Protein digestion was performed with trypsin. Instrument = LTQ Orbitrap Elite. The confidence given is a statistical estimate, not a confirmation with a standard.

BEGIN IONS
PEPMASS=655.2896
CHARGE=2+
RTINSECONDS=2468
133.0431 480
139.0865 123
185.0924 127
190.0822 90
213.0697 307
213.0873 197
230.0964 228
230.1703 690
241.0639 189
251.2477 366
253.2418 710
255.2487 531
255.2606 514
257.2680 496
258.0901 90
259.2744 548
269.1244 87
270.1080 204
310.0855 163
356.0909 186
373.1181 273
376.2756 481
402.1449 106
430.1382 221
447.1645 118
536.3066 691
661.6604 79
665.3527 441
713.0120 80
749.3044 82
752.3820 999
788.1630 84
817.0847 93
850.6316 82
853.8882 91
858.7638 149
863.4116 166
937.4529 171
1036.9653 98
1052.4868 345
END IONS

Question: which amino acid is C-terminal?
It is lysine (K).

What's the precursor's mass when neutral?
Neutral mass: 1308.565 Da; formula: (m/z − 1.00728) × 2.

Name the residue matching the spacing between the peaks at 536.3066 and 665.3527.
The match is glutamate (E): gap 129.0461, residue mass 129.0426.

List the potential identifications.
C[Carbamidomethyl]PDGQSEC[Carbamidomethyl]K[TMT6plex], 99%

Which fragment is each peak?
133.0431: a1
185.0924: internal PD-CO
213.0873: internal PD
230.0964: a2
230.1703: cleaved tag
258.0901: b2
270.1080: internal PDG
373.1181: b3
376.2756: y1
402.1449: a4
430.1382: b4
536.3066: y2
665.3527: y3
752.3820: y4
863.4116: y5-NH3
937.4529: y6
1052.4868: y7

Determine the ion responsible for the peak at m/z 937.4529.
The signal at m/z 937.4529 corresponds to y6, namely the last 6 residues (GQSECK), charge 1+.

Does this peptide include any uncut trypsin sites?
Count: 0.

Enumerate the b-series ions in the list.
b2, b3 and b4.